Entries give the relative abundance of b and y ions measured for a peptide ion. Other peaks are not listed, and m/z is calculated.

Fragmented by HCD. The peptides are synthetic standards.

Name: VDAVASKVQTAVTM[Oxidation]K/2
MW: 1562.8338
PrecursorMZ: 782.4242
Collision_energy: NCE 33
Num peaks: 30
147.113 13 y1
215.103 34 b2
286.140 100 b3
294.148 22 y2
385.208 20 b4
395.196 31 y3
456.245 8 b5
494.264 8 y4
500.277 1 b10++
511.289 3 y9++
535.796 1 b11++
543.277 2 b6
554.805 4 y10++
565.301 6 y5
590.324 9 y11++
635.854 2 b13++
639.858 6 y12++
666.349 10 y6
671.372 7 b7
675.376 12 y13++
732.890 6 y14++
770.441 12 b8
794.408 11 y7
893.476 16 y8
898.499 5 b9
1021.571 9 y9
1070.584 6 b11
1108.603 16 y10
1169.652 7 b12
1179.640 21 y11

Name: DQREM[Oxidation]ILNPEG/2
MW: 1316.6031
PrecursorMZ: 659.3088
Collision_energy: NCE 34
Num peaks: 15
205.082 6 y2
244.093 2 b2
302.135 100 y3
338.640 7 b5++
395.182 3 b6++
400.194 3 b3
416.178 7 y4
451.724 1 b7++
508.745 2 b8++
529.237 2 b4
557.271 2 b9++
676.272 12 b5
789.356 20 b6
902.440 20 b7
1016.483 47 b8

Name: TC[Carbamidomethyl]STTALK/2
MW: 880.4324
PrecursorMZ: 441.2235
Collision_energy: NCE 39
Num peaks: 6
147.113 100 y1
260.197 47 y2
331.234 27 y3
432.282 18 y4
533.329 18 y5
620.361 49 y6

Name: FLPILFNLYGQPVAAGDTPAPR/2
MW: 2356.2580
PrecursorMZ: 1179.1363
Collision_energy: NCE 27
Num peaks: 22
261.160 2 b2
272.172 10 y2
440.262 14 y4
471.297 14 b4
541.309 28 y5
584.381 17 b5
656.336 4 y6
713.358 16 y7
784.395 13 y8
845.492 21 b7
855.432 13 y9
958.576 17 b8
1049.060 7 y20++
1051.553 100 y11
1105.602 3 y21++
1121.639 10 b9
1178.661 5 b10
1179.612 69 y12
1236.633 71 y13
1306.719 9 b11
1399.696 54 y14
1512.781 31 y15

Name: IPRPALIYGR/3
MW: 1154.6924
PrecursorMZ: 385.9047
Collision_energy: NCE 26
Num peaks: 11
175.119 5 y1
232.140 6 y2
268.171 3 b5++
395.204 29 y3
473.285 4 y8++
508.288 8 y4
521.811 100 y9++
535.335 18 b5
648.419 20 b6
761.503 2 b7
789.462 11 y7

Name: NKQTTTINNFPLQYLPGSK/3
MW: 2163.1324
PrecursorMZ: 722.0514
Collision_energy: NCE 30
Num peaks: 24
147.113 9 y1
234.145 4 y2
243.145 8 b2
291.166 3 y3
371.204 7 b3
388.219 100 y4
451.241 3 b8++
472.251 7 b4
501.303 17 y5
501.785 38 y9++
508.262 17 b9++
573.299 14 b5
575.319 8 y10++
581.796 16 b10++
664.366 20 y6
674.347 11 b6
787.431 14 b7
792.425 22 y7
901.474 9 b8
905.509 15 y8
1002.562 95 y9
1015.517 18 b9
1149.630 4 y10
1162.585 8 b10

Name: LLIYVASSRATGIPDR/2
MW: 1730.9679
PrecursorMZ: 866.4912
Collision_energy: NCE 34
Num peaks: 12
175.119 100 y1
227.175 58 b2
340.259 32 b3
387.199 29 y3
565.799 7 y11++
696.865 7 y13++
729.389 13 y7
753.407 15 y14++
1003.594 7 b9
1232.700 9 b12
1345.784 18 b13
1557.864 50 b15

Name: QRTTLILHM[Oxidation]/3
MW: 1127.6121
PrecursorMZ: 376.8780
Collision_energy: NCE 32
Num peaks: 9
166.053 25 y1
193.611 4 b3++
285.167 14 b2
303.112 100 y2
386.215 11 b3
416.196 57 y3
487.262 75 b4
529.280 29 y4
600.346 35 b5

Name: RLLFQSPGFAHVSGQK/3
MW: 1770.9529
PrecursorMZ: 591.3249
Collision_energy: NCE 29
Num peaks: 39
147.113 23 y1
265.676 2 b4++
270.192 3 b2
275.171 1 y2
328.180 26 y6++
329.705 13 b5++
332.193 8 y3
363.698 15 y7++
373.221 9 b6++
383.277 27 b3
419.225 29 y4
437.233 12 y8++
450.259 5 b8++
465.743 4 y9++
514.270 100 y10++
518.293 33 y5
523.793 3 b9++
530.345 44 b4
557.786 13 y11++
559.311 5 b10++
621.815 2 y12++
627.841 35 b11++
655.352 43 y6
658.404 58 b5
677.375 18 b12++
695.349 2 y13++
720.891 10 b13++
726.389 38 y7
745.436 84 b6
749.402 12 b14++
808.433 1 y15++
813.431 26 b15++
873.458 13 y8
899.510 33 b8
930.479 29 y9
1027.532 47 y10
1046.578 12 b9
1114.564 14 y11
1117.615 26 b10

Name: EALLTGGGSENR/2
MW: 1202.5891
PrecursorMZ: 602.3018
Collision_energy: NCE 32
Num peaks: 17
175.119 4 y1
201.087 36 b2
289.162 4 y2
314.171 32 b3
338.654 1 y7++
389.178 3 y8++
418.204 2 y3
427.255 3 b4
445.720 1 y9++
505.237 3 y4
528.303 1 b5
562.258 7 y5
619.279 16 y6
676.301 70 y7
777.349 100 y8
890.433 35 y9
1003.517 6 y10

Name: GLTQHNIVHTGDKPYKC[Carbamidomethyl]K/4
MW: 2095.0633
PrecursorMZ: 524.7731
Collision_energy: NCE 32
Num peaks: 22
147.113 47 y1
171.113 55 b2
272.160 11 b3
307.143 26 y2
348.181 50 y5++
411.873 29 y10+++
435.238 22 y3
482.590 11 y12+++
498.253 31 y8++
500.770 22 b9++
548.776 52 y9++
566.291 93 y14+++
598.302 19 y4
617.306 83 y10++
637.318 38 b12++
642.660 100 y16+++
650.660 16 b17+++
666.840 28 y11++
695.354 43 y5
764.405 36 b7
848.933 44 y14++
863.473 20 b8